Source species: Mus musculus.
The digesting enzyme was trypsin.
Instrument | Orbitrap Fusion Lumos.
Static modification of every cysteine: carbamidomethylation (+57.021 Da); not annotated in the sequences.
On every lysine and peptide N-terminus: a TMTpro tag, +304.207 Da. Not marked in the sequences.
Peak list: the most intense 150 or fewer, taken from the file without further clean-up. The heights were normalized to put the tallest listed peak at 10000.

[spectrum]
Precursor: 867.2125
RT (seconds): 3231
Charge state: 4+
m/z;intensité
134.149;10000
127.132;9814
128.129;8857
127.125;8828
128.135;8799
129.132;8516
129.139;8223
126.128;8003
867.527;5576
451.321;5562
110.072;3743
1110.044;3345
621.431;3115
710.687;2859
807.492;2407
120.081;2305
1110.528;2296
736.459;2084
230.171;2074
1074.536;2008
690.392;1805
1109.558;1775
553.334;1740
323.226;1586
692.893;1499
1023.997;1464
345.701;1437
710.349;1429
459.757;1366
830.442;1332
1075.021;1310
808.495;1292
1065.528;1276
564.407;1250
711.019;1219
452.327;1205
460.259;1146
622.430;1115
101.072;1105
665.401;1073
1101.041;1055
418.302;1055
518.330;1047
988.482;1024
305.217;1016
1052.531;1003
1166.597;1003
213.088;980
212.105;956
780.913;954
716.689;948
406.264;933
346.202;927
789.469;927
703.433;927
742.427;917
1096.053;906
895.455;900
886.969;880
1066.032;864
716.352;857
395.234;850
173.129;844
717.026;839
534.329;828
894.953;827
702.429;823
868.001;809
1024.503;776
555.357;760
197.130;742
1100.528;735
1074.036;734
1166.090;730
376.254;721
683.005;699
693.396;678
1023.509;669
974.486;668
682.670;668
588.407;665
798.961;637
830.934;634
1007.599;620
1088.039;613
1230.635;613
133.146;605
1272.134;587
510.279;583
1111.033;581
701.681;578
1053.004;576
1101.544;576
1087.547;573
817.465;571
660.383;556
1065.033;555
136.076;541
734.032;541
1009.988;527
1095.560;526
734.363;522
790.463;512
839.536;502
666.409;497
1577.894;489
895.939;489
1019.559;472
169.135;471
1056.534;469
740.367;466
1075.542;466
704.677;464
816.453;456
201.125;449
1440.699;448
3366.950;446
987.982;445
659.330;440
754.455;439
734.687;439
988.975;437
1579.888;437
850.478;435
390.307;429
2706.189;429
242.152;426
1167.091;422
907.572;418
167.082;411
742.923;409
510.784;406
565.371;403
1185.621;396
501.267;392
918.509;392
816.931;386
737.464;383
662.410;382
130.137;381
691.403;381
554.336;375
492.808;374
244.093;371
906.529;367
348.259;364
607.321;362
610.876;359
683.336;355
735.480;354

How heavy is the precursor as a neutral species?
3464.821 Da, found by subtracting 1.00728 from the m/z and multiplying the difference by 4.

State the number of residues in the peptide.
The peptide is 25 residues long.

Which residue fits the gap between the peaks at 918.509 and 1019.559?
The step is 101.050; threonine (T) has residue mass 101.048 and matches it.

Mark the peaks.
451.321 → y1
564.407 → y2
621.431 → y3
736.459 → y4
807.492 → y5
1007.599 → y7
406.264 → b1
553.334 → b2
690.392 → b3
345.701 → b3^2+
789.469 → b4
395.234 → b4^2+
918.509 → b5
459.757 → b5^2+
1019.559 → b6
510.279 → b6^2+
894.953 → b12^2+
987.982 → b13^2+
1023.509 → b14^2+
682.670 → b14^3+
1074.036 → b15^2+
716.352 → b15^3+
1109.558 → b16^2+
1166.090 → b17^2+
790.463 → y5-17
501.267 → b6-18^2+
1065.033 → b15-18^2+
1065.528 → b15-17^2+
1100.528 → b16-18^2+
1272.134 → b19-17^2+
662.410 → a3
173.129 → int TV-28
201.125 → int TV
242.152 → int IQ
244.093 → int ADG
101.072 → imm Q
110.072 → imm H
120.081 → imm F
305.217 → whole tag
126.128 → reporter
127.125 → reporter
127.132 → reporter
128.129 → reporter
128.135 → reporter
129.132 → reporter
129.139 → reporter
130.137 → reporter
133.146 → reporter
134.149 → reporter
346.202 → b3^2+ isotope
452.327 → y1 isotope
460.259 → b5^2+ isotope
510.784 → b6^2+ isotope
554.336 → b2 isotope
622.430 → y3 isotope
683.005 → b14^3+ isotope
683.336 → b14^3+ 2nd isotope
716.689 → b15^3+ isotope
717.026 → b15^3+ 2nd isotope
737.464 → y4 isotope
808.495 → y5 isotope
895.455 → b12^2+ isotope
988.482 → b13^2+ isotope
988.975 → b13^2+ 2nd isotope
1066.032 → b15-17^2+ isotope
1166.597 → b17^2+ isotope
1167.091 → b17^2+ 2nd isotope

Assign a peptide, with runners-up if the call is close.
TFHVETPEEREEWATAIQTVADGLK
ID confidence: confident
Also possible: none

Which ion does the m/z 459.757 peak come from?
What appears at m/z 459.757 is b5^2+, namely the first 5 residues (TFHVE), charge 2+.

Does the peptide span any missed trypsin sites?
After R10; 1 in total.